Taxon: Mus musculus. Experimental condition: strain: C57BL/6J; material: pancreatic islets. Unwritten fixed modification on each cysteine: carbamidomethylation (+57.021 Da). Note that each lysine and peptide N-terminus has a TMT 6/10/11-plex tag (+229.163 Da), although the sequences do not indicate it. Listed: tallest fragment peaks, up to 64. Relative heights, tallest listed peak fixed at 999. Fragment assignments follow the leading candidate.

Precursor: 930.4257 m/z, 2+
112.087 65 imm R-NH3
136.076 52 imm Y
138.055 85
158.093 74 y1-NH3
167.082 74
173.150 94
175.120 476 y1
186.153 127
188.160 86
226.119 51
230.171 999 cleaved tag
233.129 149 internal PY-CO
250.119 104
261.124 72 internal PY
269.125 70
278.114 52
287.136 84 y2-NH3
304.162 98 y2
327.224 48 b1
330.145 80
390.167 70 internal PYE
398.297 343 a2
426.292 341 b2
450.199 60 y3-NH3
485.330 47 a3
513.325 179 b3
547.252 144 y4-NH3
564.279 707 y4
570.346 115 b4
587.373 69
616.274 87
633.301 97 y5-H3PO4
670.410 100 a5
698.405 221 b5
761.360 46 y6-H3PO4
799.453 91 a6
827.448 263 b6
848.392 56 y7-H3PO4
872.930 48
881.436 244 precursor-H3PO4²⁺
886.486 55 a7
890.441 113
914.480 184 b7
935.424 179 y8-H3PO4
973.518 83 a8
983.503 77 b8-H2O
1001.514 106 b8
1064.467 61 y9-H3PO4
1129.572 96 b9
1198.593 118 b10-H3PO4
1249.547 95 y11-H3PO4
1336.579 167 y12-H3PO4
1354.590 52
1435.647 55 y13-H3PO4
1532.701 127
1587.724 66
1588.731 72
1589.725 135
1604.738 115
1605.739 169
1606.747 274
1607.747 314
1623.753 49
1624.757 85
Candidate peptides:
* PVSGQESSQS[Phospho]PYER [0.99]
PTMs: phosphorylation on S10
Molecular formula: C72[13C]4H120N20[15N]O31P
Theoretical neutral mass: 1858.8301 Da
Explained intensity: 71%
Backbone bonds with an ion: 12 of 13
Source protein: Protein transport protein Sec31A (Sec31a, Q3UPL0)
Residues: 792-805
Organism: Mus musculus
Precursor neutral mass: 1858.837 Da